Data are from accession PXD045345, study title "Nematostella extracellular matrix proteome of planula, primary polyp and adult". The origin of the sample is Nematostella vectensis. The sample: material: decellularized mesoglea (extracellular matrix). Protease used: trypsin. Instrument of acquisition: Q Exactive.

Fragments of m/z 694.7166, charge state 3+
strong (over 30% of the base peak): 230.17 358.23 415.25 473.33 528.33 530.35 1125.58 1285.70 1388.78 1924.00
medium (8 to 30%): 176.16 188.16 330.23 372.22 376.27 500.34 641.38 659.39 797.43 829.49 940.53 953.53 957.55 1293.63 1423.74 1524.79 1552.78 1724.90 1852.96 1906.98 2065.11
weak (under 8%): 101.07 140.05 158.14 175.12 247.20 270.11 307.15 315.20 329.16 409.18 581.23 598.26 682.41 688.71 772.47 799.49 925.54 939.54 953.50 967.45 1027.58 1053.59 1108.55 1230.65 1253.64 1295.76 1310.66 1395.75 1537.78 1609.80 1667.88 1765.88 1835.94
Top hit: (tmt)-QGLPGDRGDQGLEGPK(tmt)
Estimated confidence: 99%
Could also be: none
Chemical formula: C83[13C]8H150N24[15N]2O29; Precursor error: +0.4 ppm; Share of listed intensity explained: 70%; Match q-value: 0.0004; Protein: Uncharacterized protein (NEMVEDRAFT_v1g222512, A7T5A0); Protein positions: 149-164; Precursor neutral mass: 2081.128 Da; Residues whose order the peaks leave open: P4-G5, G8-D9
Annotated peaks: 101.07 Imm-Q, 230.17 tag ion, 270.11 internal PGD, 329.16 internal GDR, 330.23 a1, 358.23 b1, 376.27 y1, 415.25 b2, 473.33 y2, 500.34 a3, 528.33 b3, 530.35 y3, 598.26 internal PGDRGD, 641.38 y4-H2O, 659.39 y4, 682.41 b5, 688.71 precursor-H2O+++, 772.47 y5, 797.43 b6, 829.49 y6, 925.54 a7, 939.54 y7-H2O, 940.53 y7-NH3, 953.53 b7, 957.55 y7, 1108.55 b9-NH3, 1125.58 b9, 1253.64 b10, 1285.70 y10, 1293.63 b11-NH3, 1310.66 b11, 1395.75 a12, 1423.74 b12, 1524.79 a13, 1537.78 y13-NH3, 1552.78 b13, 1609.80 b14, 1667.88 y14, 1724.90 y15